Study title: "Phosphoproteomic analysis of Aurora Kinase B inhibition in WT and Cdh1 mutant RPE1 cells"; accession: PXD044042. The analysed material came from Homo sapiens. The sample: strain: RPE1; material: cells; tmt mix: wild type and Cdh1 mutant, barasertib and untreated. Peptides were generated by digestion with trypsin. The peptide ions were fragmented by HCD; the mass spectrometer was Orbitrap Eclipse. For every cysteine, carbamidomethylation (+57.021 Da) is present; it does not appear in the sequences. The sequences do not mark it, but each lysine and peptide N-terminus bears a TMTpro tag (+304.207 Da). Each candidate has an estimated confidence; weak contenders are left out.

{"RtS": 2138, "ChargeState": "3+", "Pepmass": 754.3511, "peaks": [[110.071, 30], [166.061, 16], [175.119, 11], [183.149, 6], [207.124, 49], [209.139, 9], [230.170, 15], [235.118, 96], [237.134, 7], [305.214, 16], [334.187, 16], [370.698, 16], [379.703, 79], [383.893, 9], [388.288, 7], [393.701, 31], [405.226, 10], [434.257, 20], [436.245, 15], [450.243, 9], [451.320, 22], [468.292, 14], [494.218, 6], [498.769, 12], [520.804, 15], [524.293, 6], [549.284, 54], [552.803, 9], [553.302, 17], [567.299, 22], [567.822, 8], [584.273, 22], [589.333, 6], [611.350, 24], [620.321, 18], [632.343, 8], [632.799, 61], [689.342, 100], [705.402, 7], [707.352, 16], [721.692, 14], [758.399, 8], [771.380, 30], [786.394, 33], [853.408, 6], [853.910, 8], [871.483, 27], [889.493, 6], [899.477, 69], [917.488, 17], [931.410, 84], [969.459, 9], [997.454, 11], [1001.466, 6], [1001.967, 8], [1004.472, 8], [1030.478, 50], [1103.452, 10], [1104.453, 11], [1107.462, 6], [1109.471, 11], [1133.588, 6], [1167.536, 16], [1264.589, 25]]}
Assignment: EDAS[Phospho]PLPHVCCCK (very high)
Chemical formula: C79[13C]14H152N21[15N]4O31PS3
Precursor mass error: -1.0 ppm
Share of listed intensity explained: 66%
Backbone bonds with an ion: 11 of 12
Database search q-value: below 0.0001
Source protein: tRNA-splicing endonuclease subunit Sen2 (TSEN2, Q8NCE0)
Precursor neutral mass: 2260.031 Da
Peak assignments: 110.071 imm. H, 207.124 int(PH-CO), 209.139 int(HV-CO), 235.118 int(PH), 237.134 int(HV), 305.214 tag ion, 334.187 int(PHV), 434.257 b(1), 451.320 y(1), 494.218 int(PHVC), 549.284 b(2), 567.299 b(8)-H3PO4^2+, 584.273 y(6)^2+, 611.350 y(2), 620.321 b(3), 632.799 y(7)^2+, 689.342 y(8)^2+, 721.692 p-H3PO4^3+, 771.380 y(3), 786.394 b(5)-H3PO4, 899.477 b(6)-H3PO4, 931.410 y(4), 969.459 a(6), 997.454 b(6), 1030.478 y(5), 1133.588 b(8)-H3PO4, 1167.536 y(6), 1264.589 y(7)